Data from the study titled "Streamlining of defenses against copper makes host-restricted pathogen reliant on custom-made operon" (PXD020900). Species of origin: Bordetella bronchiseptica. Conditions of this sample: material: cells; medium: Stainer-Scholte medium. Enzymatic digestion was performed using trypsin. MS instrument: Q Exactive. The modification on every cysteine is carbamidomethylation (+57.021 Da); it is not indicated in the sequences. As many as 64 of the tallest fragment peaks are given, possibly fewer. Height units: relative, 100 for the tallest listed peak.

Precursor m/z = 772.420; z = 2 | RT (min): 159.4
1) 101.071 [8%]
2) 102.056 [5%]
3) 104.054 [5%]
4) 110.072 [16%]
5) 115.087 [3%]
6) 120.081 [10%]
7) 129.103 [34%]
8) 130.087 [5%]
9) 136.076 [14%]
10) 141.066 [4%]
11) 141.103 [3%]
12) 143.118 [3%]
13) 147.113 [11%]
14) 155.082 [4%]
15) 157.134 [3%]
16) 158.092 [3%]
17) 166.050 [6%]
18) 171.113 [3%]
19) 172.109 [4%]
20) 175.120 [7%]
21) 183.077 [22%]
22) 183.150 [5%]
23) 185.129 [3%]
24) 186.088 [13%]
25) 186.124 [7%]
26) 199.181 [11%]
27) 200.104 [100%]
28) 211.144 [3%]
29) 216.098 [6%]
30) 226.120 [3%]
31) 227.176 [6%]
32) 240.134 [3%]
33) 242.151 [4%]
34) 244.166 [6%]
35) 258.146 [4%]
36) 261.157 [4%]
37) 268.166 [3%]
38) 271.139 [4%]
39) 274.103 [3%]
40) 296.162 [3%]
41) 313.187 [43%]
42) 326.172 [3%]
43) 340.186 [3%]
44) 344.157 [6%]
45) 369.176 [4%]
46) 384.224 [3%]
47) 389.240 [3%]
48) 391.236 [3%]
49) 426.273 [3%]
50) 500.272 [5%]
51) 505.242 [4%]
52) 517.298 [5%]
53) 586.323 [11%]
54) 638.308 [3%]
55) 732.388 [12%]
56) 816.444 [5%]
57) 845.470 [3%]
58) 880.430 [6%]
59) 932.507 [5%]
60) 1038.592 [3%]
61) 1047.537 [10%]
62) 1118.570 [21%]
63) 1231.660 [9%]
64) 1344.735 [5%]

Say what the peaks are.
101.07 [imm Q]; 102.06 [imm E]; 129.10 [y1-H2O]; 130.09 [y1-NH3]; 147.11 [y1]; 157.13 [internal IA-CO]; 172.11 [a2]; 183.08 [b2-NH3]; 185.13 [internal IA]; 199.18 [internal LI-CO]; 200.10 [b2]; 216.10 [internal SQ]; 227.18 [internal LI]; 242.15 [internal QL]; 258.15 [y2-H2O]; 274.10 [internal ADS]; 296.16 [b3-NH3]; 313.19 [b3]; 344.16 [internal SQQ]; 389.24 [y3]; 426.27 [b4]; 500.27 [y4-NH3]; 517.30 [y4]; 732.39 [y6]; 845.47 [y7]; 932.51 [y8]; 1047.54 [y9]; 1118.57 [y10]; 1231.66 [y11]; 1344.74 [y12]

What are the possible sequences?
AQLIADSISQQLEK
Conf.: 99%

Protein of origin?
Small ribosomal subunit protein uS3 (rpsC, Q7WRB9), residues 113 to 126.